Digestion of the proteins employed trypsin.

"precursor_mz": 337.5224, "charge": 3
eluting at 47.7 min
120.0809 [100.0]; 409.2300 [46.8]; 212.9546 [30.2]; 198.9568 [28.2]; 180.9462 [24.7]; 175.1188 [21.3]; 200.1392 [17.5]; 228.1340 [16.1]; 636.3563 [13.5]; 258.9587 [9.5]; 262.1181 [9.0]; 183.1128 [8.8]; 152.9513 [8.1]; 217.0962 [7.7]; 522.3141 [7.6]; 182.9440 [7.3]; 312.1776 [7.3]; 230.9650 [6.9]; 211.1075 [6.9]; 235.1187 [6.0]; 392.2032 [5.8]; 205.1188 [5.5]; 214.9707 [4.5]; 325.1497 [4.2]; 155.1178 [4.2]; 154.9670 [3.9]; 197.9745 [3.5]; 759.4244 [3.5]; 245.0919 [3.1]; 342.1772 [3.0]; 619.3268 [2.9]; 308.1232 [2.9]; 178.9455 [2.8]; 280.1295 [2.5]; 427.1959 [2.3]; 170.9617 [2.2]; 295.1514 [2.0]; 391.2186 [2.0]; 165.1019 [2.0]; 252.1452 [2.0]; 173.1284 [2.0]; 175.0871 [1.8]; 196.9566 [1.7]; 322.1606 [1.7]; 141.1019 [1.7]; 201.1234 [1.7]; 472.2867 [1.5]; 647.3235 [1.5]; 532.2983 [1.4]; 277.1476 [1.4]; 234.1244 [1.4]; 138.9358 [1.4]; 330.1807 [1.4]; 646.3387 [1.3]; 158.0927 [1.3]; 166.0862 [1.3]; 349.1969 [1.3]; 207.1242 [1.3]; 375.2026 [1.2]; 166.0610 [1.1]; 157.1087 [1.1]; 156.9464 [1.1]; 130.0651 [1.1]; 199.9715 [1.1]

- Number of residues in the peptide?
  Residue count: 8.

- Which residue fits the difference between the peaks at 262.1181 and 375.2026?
  Between the peaks lies a gap of 113.0845, matching leucine or isoleucine (L/I), for which the residue mass is 113.0841.

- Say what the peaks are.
  175.1188 [y1 +R] | 312.1776 [y2 +H] | 409.2300 [y3 +P] | 205.1188 [y3²⁺] | 522.3141 [y4 +I] | 636.3563 [y5 +N] | 262.1181 [b2 +FN] | 375.2026 [b3 +L] | 157.1087 [y1-H2O] | 158.0927 [y1-NH3] | 295.1514 [y2-NH3] | 391.2186 [y3-H2O] | 392.2032 [y3-NH3] | 619.3268 [y5-NH3] | 245.0919 [b2-NH3] | 234.1244 [a2] | 200.1392 [int. NL-CO] | 207.1242 [int. PH-CO] | 228.1340 [int. NL] | 235.1187 [int. PH] | 342.1772 [int. NLN] | 120.0809 [Imm-F]

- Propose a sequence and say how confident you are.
  FNLNIPHR
Confidence in the match: firm, 99%

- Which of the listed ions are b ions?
  b2 and b3.

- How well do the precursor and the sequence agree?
  The calculated m/z comes out at 337.5225, for an error of -0.4 ppm.